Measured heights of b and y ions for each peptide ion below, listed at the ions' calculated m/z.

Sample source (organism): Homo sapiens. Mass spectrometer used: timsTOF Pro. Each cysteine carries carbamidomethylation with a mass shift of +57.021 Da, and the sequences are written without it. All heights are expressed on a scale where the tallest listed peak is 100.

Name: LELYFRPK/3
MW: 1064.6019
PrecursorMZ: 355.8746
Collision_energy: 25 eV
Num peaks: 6
244.166 49 y2
355.703 29 y5++
400.267 38 y3
547.335 100 y4
710.398 47 y5
823.482 24 y6

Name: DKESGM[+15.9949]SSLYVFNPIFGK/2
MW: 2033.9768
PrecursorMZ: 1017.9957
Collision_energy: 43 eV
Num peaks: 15
351.203 100 y3
373.172 74 b3
460.204 62 b4
464.287 37 y4
517.225 56 b5
561.340 90 y5
664.261 51 b6
675.382 73 y6
751.293 61 b7
822.451 63 y7
921.519 50 y8
951.409 23 b9
1084.583 46 y9
1213.541 69 b11
1474.652 56 b13

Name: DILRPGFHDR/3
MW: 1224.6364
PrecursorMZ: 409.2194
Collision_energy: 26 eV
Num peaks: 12
214.106 39 y3++
290.146 58 y2
364.677 58 y6++
400.227 41 b7++
427.205 49 y3
442.728 25 y7++
498.303 31 b4
499.270 100 y8++
555.812 32 y9++
631.295 34 y5
652.378 29 b6
728.347 98 y6

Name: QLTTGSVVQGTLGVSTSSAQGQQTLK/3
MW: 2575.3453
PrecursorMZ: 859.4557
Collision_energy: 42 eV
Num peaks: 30
242.150 96 b2
343.198 78 b3
361.245 55 y3
444.245 59 b4
489.303 49 y4
524.275 48 y10++
588.299 45 b6
617.362 84 y5
674.383 63 y6
687.367 61 b7
752.902 83 y15++
786.436 67 b8
802.442 74 y7
803.426 51 y16++
873.479 51 y8
914.494 55 b9
945.500 100 y19++
960.511 48 y9
971.516 46 b10
1047.543 85 y10
1072.563 59 b11
1117.585 54 y23++
1148.591 12 y11
1185.647 46 b12
1224.651 28 y25++
1235.623 55 y12
1242.669 27 b13
1341.737 12 b14
1391.713 17 y14
1662.866 30 y17

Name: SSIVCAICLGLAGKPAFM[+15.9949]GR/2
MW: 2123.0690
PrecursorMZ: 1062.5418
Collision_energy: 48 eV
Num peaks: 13
288.155 69 b3
387.224 100 b4
547.254 89 b5
618.292 76 b6
694.334 63 y6
731.376 36 b7
879.451 33 y8
891.406 60 b8
950.488 15 y9
1061.512 16 b10
1063.572 64 y10
1120.593 37 y11
1233.677 32 y12

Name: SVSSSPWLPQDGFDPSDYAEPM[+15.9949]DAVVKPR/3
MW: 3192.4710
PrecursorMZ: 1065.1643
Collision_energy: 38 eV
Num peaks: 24
187.108 81 b2
274.140 100 b3
361.172 12 b4
448.204 77 b5
499.335 63 y4
514.781 69 y9++
545.257 66 b6
614.821 77 y11++
669.441 47 y6
696.353 27 y12++
731.336 47 b7
784.468 67 y7
844.420 39 b8
845.909 73 y15++
931.503 51 y8
941.473 42 b9
1005.467 47 y18++
1175.536 78 y21++
1184.558 65 b11
1228.635 66 y11
1373.645 13 y24++
1417.161 28 y25++
1503.675 25 b14
1504.193 46 y27++

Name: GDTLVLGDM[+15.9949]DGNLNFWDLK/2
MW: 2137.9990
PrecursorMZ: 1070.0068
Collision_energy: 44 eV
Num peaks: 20
260.197 48 y2
274.103 46 b3
375.224 39 y3
387.187 80 b4
486.256 91 b5
561.303 100 y4
599.340 67 b6
656.361 43 b7
708.372 42 y5
771.388 90 b8
822.414 47 y6
918.424 8 b9
935.499 22 y7
1090.472 19 b11
1106.563 30 y9
1221.590 32 y10
1317.599 22 b13
1431.642 20 b14
1483.652 9 y12
1540.674 8 y13